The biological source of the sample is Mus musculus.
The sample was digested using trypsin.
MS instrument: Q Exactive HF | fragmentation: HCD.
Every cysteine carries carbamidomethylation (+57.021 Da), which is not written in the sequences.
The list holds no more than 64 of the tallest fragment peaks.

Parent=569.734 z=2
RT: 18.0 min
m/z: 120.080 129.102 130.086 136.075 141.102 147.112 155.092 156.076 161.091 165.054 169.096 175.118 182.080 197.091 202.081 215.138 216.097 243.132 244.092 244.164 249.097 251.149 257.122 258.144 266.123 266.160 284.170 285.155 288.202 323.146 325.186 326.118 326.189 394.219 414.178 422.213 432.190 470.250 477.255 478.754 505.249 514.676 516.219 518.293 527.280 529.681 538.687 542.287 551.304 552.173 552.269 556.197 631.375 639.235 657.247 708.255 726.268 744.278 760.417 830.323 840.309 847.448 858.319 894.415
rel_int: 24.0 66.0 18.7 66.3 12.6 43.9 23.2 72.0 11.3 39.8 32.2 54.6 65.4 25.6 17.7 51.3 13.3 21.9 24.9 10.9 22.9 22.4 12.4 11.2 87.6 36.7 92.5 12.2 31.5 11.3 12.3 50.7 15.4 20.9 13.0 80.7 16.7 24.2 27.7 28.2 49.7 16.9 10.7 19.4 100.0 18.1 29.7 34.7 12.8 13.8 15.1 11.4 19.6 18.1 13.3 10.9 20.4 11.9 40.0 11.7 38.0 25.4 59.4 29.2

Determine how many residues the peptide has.
10 residues in total.

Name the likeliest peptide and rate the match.
* ESHDSTSNVY (confidence 99%)

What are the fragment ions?
y1 182.080, b5 556.197, b6 657.247, b7 744.278, b8 858.319, b6-H2O 639.235, b7-H2O 726.268, b8-H2O 840.309, a8 830.323, imm Y 136.075

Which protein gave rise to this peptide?
Myosin-binding protein C, fast-type (Mybpc2, Q5XKE0), residues 104 to 113.